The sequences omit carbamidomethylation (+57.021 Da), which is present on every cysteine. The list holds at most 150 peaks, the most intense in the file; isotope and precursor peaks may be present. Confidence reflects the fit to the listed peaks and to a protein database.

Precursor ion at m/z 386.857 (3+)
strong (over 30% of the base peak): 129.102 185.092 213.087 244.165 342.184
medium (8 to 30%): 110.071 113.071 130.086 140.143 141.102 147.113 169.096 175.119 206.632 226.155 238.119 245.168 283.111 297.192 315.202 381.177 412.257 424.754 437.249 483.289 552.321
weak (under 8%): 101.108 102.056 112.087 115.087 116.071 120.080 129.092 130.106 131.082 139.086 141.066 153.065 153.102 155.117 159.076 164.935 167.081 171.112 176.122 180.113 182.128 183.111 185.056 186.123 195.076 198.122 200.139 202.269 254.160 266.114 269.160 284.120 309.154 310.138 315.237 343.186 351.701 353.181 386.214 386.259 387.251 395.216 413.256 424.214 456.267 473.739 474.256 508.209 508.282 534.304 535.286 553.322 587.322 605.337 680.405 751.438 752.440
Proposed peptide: PDPAKS(ph)APAPK (prob. 99%)
Formula: C48H80N13O18P
Calculated monoisotopic mass: 1157.5482 Da
Intensity explained: 66%
Bonds covered: 8 of 10
Assigned peaks: 147.113 = y(1), 244.165 = y(2), 315.202 = y(3), 412.257 = y(4), 206.632 = y(4) 2+, 483.289 = y(5), 473.739 = y(9) 2+, 213.087 = b(2), 310.138 = b(3), 381.177 = b(4), 129.102 = y(1)-H2O, 130.086 = y(1)-NH3, 226.155 = y(2)-H2O, 297.192 = y(3)-H2O, 552.321 = y(6)-H3PO4, 680.405 = y(7)-H3PO4, 751.438 = y(8)-H3PO4, 424.754 = y(9)-H3PO4 2+, 195.076 = b(2)-H2O, 185.092 = a(2), 353.181 = a(4), 141.102 = PA-CO internal, 169.096 = PA internal, 200.139 = AK internal, 101.108 = K immonium, 130.106 = y(1)-H2O M+1, 245.168 = y(2) M+1, 553.322 = y(6)-H3PO4 M+1, 752.440 = y(8)-H3PO4 M+1

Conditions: Source species: Homo sapiens. Sample conditions: health: multiple myeloma; strain: AMO-1; extract: phosphopeptide enrichment (Fe3+-IMAC). Enzymatic digestion was performed using trypsin. The measurements used Q Exactive Plus as the mass spectrometer and HCD for fragmentation.